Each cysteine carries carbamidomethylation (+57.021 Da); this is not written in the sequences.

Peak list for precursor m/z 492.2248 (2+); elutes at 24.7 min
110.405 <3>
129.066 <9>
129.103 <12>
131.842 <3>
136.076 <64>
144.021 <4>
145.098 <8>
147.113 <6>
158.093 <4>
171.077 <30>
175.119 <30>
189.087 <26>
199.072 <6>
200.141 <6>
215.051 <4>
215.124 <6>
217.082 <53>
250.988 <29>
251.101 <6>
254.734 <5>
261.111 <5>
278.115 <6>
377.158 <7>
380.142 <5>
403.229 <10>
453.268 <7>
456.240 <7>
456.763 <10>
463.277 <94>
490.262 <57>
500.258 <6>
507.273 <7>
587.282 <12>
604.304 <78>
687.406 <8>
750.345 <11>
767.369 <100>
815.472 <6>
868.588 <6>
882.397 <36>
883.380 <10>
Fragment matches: 175.119 = y1 +R, 403.229 = y3 +LD, 490.262 = y4 +S, 604.304 = y5 +N, 767.369 = y6 +Y, 882.397 = y7 +D, 217.082 = b2 +TD, 380.142 = b3 +Y, 158.093 = y1-NH3, 587.282 = y5-NH3, 750.345 = y6-NH3, 199.072 = b2-H2O, 189.087 = a2, 278.115 = int. YN, 136.076 = immonium Y
First choice: TDYNSLDR - near certain, 99%
Mods: none; Calculated monoisotopic mass: 982.4356 Da; Precursor error: -0.6 ppm; Share of listed intensity explained: 62%; Protein: Transmembrane protein 168 (TMEM168, Q9H0V1); Protein positions: 335-342; Observed mass: 982.435 Da; Residues the ladder does not order: L6-D7

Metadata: Material from Homo sapiens was analysed. The protein sample was treated with trypsin for digestion. Fragmentation mode: HCD.